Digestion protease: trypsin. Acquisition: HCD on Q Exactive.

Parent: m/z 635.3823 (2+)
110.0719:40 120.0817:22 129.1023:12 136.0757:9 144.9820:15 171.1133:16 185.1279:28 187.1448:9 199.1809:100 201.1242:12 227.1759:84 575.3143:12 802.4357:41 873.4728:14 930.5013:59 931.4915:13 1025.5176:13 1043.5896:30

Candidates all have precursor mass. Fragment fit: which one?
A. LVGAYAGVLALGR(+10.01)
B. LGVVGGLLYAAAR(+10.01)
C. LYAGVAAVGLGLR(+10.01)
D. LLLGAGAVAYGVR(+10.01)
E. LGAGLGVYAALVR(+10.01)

It's D: LLLGAGAVAYGVR(+10.01). Matched ions (b and y): 2 for A, 2 for B, 3 for C, 7 for D and 4 for E.

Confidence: 0.99
Peak identities:
| m/z | ion |
|---|---|
| 136.0757 | imm Y |
| 171.1133 | internal-LG |
| 185.1279 | y1 |
| 199.1809 | a2 |
| 227.1759 | b2 |
| 575.3143 | y5 |
| 802.4357 | y8 |
| 873.4728 | y9 |
| 930.5013 | y10 |
| 1043.5896 | y11 |